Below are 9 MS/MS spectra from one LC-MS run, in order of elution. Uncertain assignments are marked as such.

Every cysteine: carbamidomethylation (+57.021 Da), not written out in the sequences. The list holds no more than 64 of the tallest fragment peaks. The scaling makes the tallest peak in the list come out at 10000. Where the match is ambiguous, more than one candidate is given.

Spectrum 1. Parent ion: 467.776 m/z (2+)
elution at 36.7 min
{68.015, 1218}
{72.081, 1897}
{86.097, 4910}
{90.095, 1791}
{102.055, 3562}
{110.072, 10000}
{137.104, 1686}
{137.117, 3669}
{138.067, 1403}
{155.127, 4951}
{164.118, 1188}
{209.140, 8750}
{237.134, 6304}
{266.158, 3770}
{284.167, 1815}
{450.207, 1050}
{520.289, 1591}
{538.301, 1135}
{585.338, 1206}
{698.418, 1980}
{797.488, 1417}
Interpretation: unidentified
Measured neutral mass: 933.537 Da

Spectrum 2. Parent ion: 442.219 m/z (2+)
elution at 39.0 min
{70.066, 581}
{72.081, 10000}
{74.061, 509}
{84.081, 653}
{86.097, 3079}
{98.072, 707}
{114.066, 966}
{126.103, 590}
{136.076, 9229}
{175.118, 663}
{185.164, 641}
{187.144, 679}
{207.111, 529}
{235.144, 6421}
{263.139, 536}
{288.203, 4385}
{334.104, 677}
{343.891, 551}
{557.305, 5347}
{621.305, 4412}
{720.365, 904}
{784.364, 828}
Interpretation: VYAM(ox)DLR
Posterior probability: 0.50
Close rivals: other, 0.50
Measured neutral mass: 882.423 Da
Fragment assignments: 175.118 [y1], 288.203 [y2], 621.305 [y5], 784.364 [y6], 263.139 [b2], 557.305 [y5-CH4SO], 720.365 [y6-CH4SO], 235.144 [a2], 334.104 [internal AM(ox)D], 72.081 [V immonium], 86.097 [L/I immonium], 136.076 [Y immonium]

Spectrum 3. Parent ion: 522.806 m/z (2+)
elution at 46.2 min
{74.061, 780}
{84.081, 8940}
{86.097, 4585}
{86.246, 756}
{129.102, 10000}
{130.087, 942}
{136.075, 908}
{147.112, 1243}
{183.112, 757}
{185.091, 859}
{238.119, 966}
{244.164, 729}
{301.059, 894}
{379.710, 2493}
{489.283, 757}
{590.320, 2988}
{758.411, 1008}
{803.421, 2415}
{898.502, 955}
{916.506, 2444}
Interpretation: KIEEERIK
Posterior probability: 0.80
Close rivals: other, 0.20
Measured neutral mass: 1043.597 Da
Fragment assignments: 147.112 [y1], 803.421 [y6], 916.506 [y7], 898.502 [b7], 129.102 [y1-H2O], 130.087 [y1-NH3], 84.081 [K-NH3 immonium], 86.097 [L/I immonium]

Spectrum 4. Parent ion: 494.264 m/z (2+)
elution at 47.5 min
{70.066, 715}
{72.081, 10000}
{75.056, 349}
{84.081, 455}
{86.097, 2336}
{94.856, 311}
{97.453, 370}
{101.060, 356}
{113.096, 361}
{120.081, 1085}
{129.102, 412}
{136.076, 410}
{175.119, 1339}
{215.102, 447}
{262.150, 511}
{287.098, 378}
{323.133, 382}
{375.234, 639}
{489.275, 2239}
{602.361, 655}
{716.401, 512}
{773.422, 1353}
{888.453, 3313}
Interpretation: none found
Measured neutral mass: 986.513 Da

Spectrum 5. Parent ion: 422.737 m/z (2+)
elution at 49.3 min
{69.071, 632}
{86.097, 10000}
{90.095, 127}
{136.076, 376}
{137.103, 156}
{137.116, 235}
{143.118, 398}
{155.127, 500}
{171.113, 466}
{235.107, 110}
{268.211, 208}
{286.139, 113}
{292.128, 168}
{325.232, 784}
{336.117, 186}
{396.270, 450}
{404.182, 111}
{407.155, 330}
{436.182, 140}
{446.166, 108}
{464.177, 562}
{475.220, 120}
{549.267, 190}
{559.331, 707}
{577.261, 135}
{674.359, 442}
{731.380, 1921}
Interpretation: no confident match
Measured neutral mass: 843.459 Da

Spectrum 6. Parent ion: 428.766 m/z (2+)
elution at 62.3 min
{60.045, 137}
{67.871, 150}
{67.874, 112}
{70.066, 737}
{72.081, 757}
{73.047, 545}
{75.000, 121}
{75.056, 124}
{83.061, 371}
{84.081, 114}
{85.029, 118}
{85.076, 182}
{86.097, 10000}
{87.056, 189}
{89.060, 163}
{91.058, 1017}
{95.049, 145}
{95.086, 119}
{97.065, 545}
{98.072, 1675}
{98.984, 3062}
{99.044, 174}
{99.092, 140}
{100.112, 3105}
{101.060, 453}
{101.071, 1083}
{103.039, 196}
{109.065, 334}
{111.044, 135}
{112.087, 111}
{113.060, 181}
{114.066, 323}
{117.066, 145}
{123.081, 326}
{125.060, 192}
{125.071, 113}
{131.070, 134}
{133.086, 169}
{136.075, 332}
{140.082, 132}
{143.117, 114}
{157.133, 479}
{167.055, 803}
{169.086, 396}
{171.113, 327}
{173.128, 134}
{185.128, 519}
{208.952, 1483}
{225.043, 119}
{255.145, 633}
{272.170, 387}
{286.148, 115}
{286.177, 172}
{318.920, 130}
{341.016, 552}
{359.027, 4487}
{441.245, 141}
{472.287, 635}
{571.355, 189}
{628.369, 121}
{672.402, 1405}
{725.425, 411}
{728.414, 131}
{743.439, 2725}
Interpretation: no confident match
Measured neutral mass: 855.517 Da

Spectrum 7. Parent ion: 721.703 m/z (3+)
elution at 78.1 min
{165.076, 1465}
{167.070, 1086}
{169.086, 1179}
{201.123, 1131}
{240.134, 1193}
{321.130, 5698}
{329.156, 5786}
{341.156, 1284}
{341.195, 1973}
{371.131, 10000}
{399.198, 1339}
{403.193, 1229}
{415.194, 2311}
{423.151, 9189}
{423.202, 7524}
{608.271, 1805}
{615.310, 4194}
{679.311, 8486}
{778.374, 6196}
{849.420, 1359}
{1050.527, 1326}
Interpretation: unknown
Measured neutral mass: 2162.087 Da

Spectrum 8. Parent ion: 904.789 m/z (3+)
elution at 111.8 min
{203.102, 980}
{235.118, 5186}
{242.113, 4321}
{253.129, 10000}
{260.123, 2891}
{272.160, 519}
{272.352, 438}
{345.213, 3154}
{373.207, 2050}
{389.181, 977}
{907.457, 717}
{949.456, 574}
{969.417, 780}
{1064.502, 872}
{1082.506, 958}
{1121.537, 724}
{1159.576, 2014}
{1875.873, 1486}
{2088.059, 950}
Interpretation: unassigned
Measured neutral mass: 2711.345 Da

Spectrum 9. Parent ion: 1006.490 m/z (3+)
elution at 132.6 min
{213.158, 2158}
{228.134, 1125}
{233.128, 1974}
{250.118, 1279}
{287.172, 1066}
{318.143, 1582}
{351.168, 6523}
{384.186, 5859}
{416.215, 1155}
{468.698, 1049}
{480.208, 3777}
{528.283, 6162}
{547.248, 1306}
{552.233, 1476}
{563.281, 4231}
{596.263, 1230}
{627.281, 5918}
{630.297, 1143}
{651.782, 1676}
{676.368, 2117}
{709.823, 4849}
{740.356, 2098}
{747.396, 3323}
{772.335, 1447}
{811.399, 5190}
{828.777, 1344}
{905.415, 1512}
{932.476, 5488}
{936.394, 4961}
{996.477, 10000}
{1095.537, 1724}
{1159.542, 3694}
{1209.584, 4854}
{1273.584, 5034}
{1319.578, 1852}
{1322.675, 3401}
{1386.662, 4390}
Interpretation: none found
Measured neutral mass: 3016.448 Da

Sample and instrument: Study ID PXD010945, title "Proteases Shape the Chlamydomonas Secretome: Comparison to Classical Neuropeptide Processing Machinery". This one is from Chlamydomonas reinhardtii. Recorded for this sample: material: soluble secretome of mating gametes; extract: SDS-PAGE gel slice, tryptic digest. Digest: trypsin. The peptides were measured on Orbitrap Fusion.